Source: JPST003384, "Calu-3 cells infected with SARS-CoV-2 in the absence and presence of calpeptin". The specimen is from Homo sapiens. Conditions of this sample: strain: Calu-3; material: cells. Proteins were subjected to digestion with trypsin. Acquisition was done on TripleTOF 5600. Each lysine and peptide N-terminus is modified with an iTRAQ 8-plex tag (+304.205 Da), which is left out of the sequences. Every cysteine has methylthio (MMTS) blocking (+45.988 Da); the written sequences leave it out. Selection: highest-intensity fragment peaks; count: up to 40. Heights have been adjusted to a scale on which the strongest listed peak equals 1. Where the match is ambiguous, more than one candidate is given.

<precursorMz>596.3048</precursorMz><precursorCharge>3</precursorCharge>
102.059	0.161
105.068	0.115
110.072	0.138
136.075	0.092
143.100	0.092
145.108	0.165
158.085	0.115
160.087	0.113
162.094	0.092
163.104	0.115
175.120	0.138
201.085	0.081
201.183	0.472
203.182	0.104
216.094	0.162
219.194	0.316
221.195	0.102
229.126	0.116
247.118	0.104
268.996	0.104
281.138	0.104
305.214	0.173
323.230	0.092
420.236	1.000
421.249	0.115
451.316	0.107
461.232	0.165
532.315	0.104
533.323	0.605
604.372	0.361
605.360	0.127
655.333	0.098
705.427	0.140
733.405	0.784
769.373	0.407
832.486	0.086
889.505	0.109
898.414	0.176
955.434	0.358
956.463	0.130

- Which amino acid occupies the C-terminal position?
  That is arginine (R).

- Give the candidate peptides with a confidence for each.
  DLAEVGEGGGHSQAR
Certainty: 99%
Other possibilities: none close

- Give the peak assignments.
  imm(H): 110.072
y1: 175.120
y2-NH3: 229.126
intact tag: 305.214
b1: 420.236
b2: 533.323
b3: 604.372
y6: 655.333
b4: 733.405
y8: 769.373
b5: 832.486
b6: 889.505
y9: 898.414
y10: 955.434